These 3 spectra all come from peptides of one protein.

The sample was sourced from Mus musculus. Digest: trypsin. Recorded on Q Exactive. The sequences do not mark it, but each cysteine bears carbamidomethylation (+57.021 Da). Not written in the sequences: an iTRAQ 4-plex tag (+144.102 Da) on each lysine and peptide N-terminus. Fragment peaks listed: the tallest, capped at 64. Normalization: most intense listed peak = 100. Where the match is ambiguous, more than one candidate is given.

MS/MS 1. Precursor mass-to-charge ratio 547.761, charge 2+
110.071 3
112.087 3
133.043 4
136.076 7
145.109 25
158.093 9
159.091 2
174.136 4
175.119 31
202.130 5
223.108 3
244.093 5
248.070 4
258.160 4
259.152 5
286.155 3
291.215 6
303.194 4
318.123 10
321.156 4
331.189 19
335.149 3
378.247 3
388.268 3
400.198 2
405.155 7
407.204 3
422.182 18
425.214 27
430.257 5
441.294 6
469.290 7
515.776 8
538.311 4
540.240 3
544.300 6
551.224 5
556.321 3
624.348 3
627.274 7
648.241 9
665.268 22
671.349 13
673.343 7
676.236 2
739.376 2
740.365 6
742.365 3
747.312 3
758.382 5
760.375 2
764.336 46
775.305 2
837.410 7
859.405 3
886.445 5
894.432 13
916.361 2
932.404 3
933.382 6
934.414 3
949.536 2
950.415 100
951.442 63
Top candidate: WVNESCR (0.99)
Identified fragments:
175.12	y(1) +R
335.15	y(2) +C
422.18	y(3) +S
551.22	y(4) +E
665.27	y(5) +N
764.34	y(6) +V
331.19	b(1) +W
430.26	b(2) +V
544.30	b(3) +N
673.34	b(4) +E
760.38	b(5) +S
158.09	y(1)-NH3
318.12	y(2)-NH3
405.16	y(3)-NH3
648.24	y(5)-NH3
747.31	y(6)-NH3
742.37	b(5)-H2O
303.19	a(1)
112.09	immonium R-NH3
133.04	immonium C(cam)
159.09	immonium W
145.11	intact tag

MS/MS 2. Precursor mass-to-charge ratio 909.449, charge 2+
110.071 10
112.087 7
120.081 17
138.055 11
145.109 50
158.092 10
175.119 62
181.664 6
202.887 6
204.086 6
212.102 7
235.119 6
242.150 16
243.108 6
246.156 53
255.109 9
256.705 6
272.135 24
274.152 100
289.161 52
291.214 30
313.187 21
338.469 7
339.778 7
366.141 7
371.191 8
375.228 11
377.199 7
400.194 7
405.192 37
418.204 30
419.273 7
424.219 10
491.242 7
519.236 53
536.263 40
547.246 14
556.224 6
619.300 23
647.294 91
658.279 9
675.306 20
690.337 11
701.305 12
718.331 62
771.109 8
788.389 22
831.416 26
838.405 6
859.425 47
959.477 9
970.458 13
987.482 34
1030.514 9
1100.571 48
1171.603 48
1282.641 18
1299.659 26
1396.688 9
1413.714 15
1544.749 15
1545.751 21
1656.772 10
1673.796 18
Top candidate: EMNQALQALQEENR (0.99)
Identified fragments:
175.12	y(1) +R
289.16	y(2) +N
418.20	y(3) +E
547.25	y(4) +E
675.31	y(5) +Q
788.39	y(6) +L
859.43	y(7) +A
987.48	y(8) +Q
1100.57	y(9) +L
1171.60	y(10) +A
1299.66	y(11) +Q
1413.71	y(12) +N
1544.75	y(13) +M
274.15	b(1) +E
405.19	b(2) +M
519.24	b(3) +N
647.29	b(4) +Q
718.33	b(5) +A
831.42	b(6) +L
959.48	b(7) +Q
1030.51	b(8) +A
158.09	y(1)-NH3
272.14	y(2)-NH3
400.19	y(3)-H2O
658.28	y(5)-NH3
970.46	y(8)-NH3
1282.64	y(11)-NH3
1396.69	y(12)-NH3
701.31	b(5)-NH3
246.16	a(1)
377.20	a(2)
491.24	a(3)
619.30	a(4)
690.34	a(5)
242.15	int(LQ)
243.11	int(NQ)
313.19	int(QAL)
371.19	int(LQE)
112.09	immonium R-NH3
145.11	intact tag
1545.75	y(13) isotope

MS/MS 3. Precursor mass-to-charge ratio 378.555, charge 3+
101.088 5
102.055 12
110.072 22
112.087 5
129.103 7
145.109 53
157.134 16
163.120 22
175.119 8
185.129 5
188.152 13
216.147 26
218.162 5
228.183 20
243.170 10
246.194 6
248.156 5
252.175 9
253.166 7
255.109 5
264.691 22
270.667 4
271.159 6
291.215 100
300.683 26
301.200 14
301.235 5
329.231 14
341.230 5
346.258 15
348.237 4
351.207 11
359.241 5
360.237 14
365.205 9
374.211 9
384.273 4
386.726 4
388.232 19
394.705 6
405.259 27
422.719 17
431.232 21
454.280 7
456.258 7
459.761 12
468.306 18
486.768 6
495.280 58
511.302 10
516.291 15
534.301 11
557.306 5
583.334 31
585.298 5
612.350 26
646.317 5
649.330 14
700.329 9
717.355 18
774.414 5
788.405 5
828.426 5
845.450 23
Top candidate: ALRDENK (0.99)
Identified fragments:
291.22	y(1) +K
405.26	y(2) +N
534.30	y(3) +E
649.33	y(4) +D
459.76	y(6)(2+) +LR
216.15	b(1) +A
329.23	b(2) +L
243.17	b(3)(2+) +R
300.68	b(4)(2+) +D
365.21	b(5)(2+) +E
388.23	y(2)-NH3
516.29	y(3)-H2O
788.41	y(5)-NH3
394.71	y(5)-NH3(2+)
468.31	b(3)-NH3
583.33	b(4)-NH3
188.15	a(1)
301.24	a(2)
102.06	immonium E
112.09	immonium R-NH3
145.11	intact tag

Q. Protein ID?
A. Protein chibby homolog 2 (Cby2, Q32MG2).

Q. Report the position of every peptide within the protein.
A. WVNESCR (134-140), ALRDENK (180-186), EMNQALQALQEENR (358-371).

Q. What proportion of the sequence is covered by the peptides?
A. 28 of 446 residues covered (6%).